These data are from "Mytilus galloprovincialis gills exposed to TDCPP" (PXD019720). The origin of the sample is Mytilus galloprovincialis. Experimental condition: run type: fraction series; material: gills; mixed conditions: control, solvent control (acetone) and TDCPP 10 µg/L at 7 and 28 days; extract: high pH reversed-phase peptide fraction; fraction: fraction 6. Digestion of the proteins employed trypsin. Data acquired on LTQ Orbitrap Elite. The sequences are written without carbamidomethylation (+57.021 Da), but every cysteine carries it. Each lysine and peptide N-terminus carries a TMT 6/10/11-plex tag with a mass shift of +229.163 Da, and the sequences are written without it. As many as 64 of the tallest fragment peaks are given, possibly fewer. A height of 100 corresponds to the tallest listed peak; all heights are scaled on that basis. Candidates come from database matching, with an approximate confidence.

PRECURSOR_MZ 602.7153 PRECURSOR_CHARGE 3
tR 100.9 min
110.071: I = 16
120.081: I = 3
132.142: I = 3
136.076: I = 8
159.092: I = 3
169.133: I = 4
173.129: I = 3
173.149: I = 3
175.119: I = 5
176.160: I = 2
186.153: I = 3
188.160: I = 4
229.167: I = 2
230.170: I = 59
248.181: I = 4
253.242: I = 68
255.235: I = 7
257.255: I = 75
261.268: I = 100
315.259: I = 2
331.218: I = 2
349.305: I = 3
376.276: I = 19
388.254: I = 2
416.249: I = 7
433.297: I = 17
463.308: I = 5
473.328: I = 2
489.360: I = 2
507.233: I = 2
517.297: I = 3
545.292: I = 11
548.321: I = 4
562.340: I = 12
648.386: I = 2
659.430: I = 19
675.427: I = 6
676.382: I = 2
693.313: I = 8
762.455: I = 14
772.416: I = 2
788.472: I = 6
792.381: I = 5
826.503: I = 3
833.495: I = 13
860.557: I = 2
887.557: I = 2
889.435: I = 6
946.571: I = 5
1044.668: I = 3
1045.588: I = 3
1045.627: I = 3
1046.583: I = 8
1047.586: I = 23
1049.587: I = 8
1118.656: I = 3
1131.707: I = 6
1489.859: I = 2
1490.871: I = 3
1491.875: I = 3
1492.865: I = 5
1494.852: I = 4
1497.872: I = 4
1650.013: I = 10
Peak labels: 230.170 tag ion | 331.218 b1 | 376.276 y1 | 433.297 y2 | 562.340 y3 | 675.427 y4 | 762.455 y5 | 833.495 y6 | 860.557 b4 | 946.571 y7 | 1044.668 b6 | 1118.656 y9 | 1131.707 b7
Suggested sequence: TKATIASLEGK, near certain
Calculated monoisotopic mass: 1805.1231 Da